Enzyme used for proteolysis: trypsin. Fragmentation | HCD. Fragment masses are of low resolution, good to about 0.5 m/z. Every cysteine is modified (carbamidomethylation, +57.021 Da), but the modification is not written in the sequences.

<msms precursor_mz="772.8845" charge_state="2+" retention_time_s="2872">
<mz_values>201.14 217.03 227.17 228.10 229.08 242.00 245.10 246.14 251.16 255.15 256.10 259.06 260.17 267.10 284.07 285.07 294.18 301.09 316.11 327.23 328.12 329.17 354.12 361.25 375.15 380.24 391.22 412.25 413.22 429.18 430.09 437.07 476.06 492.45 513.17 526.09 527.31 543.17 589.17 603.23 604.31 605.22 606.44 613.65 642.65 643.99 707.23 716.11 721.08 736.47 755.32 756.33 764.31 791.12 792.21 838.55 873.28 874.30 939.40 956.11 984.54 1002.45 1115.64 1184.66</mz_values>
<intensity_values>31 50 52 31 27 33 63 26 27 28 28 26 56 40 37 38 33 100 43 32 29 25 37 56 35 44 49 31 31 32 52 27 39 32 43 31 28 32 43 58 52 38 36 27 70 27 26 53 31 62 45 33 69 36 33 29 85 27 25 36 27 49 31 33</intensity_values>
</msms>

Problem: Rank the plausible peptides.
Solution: NGEELEHFLDTIK - confident, 99%

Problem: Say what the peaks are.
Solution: 260.17 -> y2; 361.25 -> y3; 476.06 -> y4; 589.17 -> y5; 736.47 -> y6; 873.28 -> y7; 437.07 -> y7^2+; 1002.45 -> y8; 1115.64 -> y9; 301.09 -> b3; 430.09 -> b4; 543.17 -> b5; 984.54 -> y8-H2O; 284.07 -> b3-NH3; 939.40 -> b8-NH3; 874.30 -> y7 isotope

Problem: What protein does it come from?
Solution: Uncharacterized protein (zpbO, S5DW22), residues 55 to 67.